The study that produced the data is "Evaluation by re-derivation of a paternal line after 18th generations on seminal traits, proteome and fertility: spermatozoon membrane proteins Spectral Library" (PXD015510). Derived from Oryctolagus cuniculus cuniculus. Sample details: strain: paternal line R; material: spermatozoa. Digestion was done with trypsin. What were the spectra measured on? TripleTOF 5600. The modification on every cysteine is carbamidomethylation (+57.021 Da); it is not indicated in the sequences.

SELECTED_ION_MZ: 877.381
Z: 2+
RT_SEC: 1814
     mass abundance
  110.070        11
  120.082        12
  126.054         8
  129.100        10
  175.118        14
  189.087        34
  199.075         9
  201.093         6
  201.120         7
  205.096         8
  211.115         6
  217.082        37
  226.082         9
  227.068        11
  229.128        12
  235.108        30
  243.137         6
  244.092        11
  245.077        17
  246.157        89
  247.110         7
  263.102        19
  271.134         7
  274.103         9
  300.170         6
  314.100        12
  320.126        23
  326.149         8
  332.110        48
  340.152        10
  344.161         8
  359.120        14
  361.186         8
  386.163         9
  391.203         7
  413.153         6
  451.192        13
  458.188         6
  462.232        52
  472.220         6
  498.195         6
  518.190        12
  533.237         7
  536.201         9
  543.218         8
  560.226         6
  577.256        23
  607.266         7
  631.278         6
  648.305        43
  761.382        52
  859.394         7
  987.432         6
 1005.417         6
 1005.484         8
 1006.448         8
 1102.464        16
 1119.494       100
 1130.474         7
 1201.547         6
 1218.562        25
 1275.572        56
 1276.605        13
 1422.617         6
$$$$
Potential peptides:
1. SEDFGVNEDLADTDAR (prob. 99%)
Modified residues: none; Molecular formula: C71H108N20O32; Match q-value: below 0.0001; Species: Oryctolagus cuniculus; Neutral mass: 1752.747 Da; Stretches of unproven order: S1-E2, N7-D9
Annotated peaks:
ion	m/z
imm. F	120.082
y1	175.118
a2	189.087
b2-H2O	199.075
int. FG	205.096
b2	217.082
int. NE-H2O	226.082
int. ED-H2O	227.068
y2-NH3	229.128
int. DF-CO	235.108
int. NE	244.092
int. ED	245.077
y2	246.157
int. DF	263.102
b3-H2O	314.100
int. DFG	320.126
b3	332.110
y3-NH3	344.161
int. NED	359.120
y3	361.186
int. VNED	458.188
y4	462.232
b5-H2O	518.190
b5	536.201
y5-NH3	560.226
y5	577.256
y6-NH3	631.278
y6	648.305
y7	761.382
y9-H2O	987.432
y10-NH3	1102.464
y10	1119.494
y11-NH3	1201.547
y11	1218.562
y12	1275.572